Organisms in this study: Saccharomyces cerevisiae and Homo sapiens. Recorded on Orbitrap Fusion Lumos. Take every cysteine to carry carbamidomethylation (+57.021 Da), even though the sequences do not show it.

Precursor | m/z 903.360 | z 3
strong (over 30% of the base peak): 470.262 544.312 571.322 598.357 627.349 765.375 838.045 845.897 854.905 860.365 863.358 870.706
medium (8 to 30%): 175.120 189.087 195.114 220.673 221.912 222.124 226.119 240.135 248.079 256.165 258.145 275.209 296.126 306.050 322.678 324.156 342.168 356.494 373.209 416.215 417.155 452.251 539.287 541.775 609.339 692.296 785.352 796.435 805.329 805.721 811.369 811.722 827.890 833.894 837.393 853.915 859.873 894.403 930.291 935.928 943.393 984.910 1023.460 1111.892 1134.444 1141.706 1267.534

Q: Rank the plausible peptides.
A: ASKEKT(ph)PS(ph)PKEEDEEPES(ph)PPEK [95%]

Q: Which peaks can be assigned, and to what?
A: 470.26 -> y4+, 765.38 -> y7-H3PO4+, 870.71 -> prec-H3PO4+++, 627.35 -> b6-H3PO4+, 863.36 -> y7+, 860.37 -> y14++, 544.31 -> b5+, 811.37 -> y14-H3PO4++, 943.39 -> y16-H3PO4++, 416.22 -> b4+, 452.25 -> y4-H2O+, 1023.46 -> y9-H3PO4+, 539.29 -> y5-H3PO4+, 373.21 -> y3+, 1267.53 -> y11-H3PO4+, 195.11 -> int(PP), 258.15 -> y2-H2O+, 324.16 -> int(PPE)

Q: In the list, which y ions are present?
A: y3, y4, y7 and y14.